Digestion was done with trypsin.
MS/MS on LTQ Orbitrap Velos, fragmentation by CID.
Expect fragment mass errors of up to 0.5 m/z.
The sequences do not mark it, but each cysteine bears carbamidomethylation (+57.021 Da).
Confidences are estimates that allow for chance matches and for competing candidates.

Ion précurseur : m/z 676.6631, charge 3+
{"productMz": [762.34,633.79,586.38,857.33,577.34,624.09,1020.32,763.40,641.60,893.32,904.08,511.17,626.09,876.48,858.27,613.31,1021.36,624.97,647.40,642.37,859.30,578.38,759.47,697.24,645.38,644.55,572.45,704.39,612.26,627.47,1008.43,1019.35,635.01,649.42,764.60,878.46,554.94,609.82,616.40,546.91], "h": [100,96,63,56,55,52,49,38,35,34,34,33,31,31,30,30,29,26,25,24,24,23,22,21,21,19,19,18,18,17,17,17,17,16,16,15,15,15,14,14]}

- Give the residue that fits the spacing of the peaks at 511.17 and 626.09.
  Observed 114.92, residue mass 115.03, matched to aspartate (D).

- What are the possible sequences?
  LLR[Label:13C(6)]EEDNK[Label:2H(4)]YCADCEAK[Label:2H(4)] - 99%

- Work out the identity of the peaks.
  y4+ = 511.17 | y5+ = 626.09 | y6+ = 697.24 | y7+ = 857.33 | y8+ = 1020.32 | y10++ = 633.79 | b5+ = 647.40 | b6+ = 762.34 | b7+ = 876.48 | b8+ = 1008.43 | b9++ = 586.38 | b12++ = 759.47 | b14++ = 904.08 | b6+ 13C = 763.40 | y7+ 13C = 858.27 | y8+ 13C = 1021.36

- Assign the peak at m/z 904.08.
  The ion observed at m/z 904.08 is b14++. It represents the first 14 residues (LLREEDNKYCADCE), charge 2+.

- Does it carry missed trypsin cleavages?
  There are none.

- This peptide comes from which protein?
  Stromal membrane-associated protein 1 (SMAP1, Q8IYB5), residues 24 to 39.